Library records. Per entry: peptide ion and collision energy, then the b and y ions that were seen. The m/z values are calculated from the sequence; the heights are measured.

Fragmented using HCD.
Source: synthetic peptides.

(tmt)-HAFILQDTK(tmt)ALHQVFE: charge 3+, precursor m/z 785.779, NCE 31
295.129	22	y2
367.229	22	b1
438.266	11	b2
585.335	22	b3
659.315	22	y5
698.419	33	b4
756.951	22	b9^2
792.469	67	b10^2
811.503	11	b5
849.011	100	b11^2
917.541	33	b12^2
1054.588	11	b7

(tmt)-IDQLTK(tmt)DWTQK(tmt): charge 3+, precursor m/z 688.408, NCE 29
343.254	8	b1
376.276	12	y1
458.281	33	b2
504.334	6	y2
579.368	12	b6^2
586.340	5	b3
605.382	9	y3
632.377	8	y6^2
636.882	100	b7^2
682.901	14	y7^2
699.424	5	b4
729.922	11	b8^2
739.443	7	y8^2
780.445	10	b9^2
791.461	36	y4
803.472	40	y9^2
844.475	5	b10^2
860.985	24	y10^2
906.488	5	y5

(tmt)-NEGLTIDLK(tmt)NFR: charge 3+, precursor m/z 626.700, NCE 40
175.119	45	y1
322.187	12	y2
344.213	20	b1
436.230	10	y3
453.790	100	y5^2
473.256	31	b2
511.303	7	y6^2
530.277	39	b3
618.369	8	y8^2
643.361	39	b4
703.422	13	y10^2
721.935	11	b9^2
744.409	30	b5
767.943	7	y11^2
778.956	6	b10^2
793.488	5	y4
852.490	15	b11^2
906.572	11	y5
972.520	35	b7
1021.599	10	y6
1085.604	5	b8
1235.731	9	y8

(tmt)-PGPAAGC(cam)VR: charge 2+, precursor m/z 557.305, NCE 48
175.119	100	y1
274.187	10	y2
384.244	21	b2
434.218	3	y3
491.239	6	y4
552.334	29	b4
562.277	4	y5
623.371	15	b5
633.314	5	y6
680.393	24	b6
730.366	9	y7
787.388	16	y8
840.424	7	b7

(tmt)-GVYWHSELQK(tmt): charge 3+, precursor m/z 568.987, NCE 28
376.276	54	y1
436.734	75	b5^2
480.250	75	b6^2
485.780	38	y6^2
504.334	71	y2
544.772	100	b7^2
549.323	33	b3
601.314	46	b8^2
617.418	67	y3
665.343	17	b9^2
735.403	67	b4
746.461	50	y4
833.493	100	y5